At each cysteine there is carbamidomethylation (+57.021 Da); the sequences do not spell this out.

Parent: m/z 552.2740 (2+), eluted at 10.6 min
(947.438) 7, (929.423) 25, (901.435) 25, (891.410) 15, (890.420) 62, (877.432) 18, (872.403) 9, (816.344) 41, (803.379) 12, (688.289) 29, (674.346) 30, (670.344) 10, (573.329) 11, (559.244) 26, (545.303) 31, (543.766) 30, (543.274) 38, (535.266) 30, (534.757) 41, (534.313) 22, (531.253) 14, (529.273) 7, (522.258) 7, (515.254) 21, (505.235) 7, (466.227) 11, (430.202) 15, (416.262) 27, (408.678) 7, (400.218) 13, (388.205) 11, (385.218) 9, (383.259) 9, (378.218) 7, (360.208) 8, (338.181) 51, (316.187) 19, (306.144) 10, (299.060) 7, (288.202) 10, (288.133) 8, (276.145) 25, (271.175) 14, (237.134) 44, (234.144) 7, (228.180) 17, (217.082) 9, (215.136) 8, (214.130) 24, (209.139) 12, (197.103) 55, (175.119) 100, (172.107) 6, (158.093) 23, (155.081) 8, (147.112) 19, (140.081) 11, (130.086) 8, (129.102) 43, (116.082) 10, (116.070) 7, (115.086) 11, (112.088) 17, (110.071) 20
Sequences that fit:
  GRSEEEQLR	99%
Modified residues: none
Calculated monoisotopic mass: 1102.5367 Da
Precursor mass error: -2.9 ppm
Share of listed intensity explained: 54%
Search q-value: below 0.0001
Source protein: Uncharacterized protein (AXG93_4324s1560, A0A176VZZ3)
Residues: 103-111
Neutral mass: 1102.533 Da
Annotated peaks:
y1+: 175.119
y7+: 890.420
b2-NH3+: 197.103
b7+: 816.344
parent-H2O++: 543.274
y4+: 545.303
y5+: 674.346
parent-NH3++: 543.766
b6+: 688.289
y3+: 416.262
b5+: 559.244
a8+: 901.435
b8+: 929.423
b2+: 214.130
y1-NH3+: 158.093
y8-NH3++: 515.254
imm. R-NH3: 112.088
b4+: 430.202
a5+: 531.253
y2-NH3+: 271.175
y6+: 803.379
y2+: 288.202
y7-H2O+: 872.403
SE internal: 217.082
b7++: 408.678

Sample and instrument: This one is from Marchantia polymorpha. Digestion was done with trypsin. Instrument and fragmentation method: Q Exactive Plus, HCD.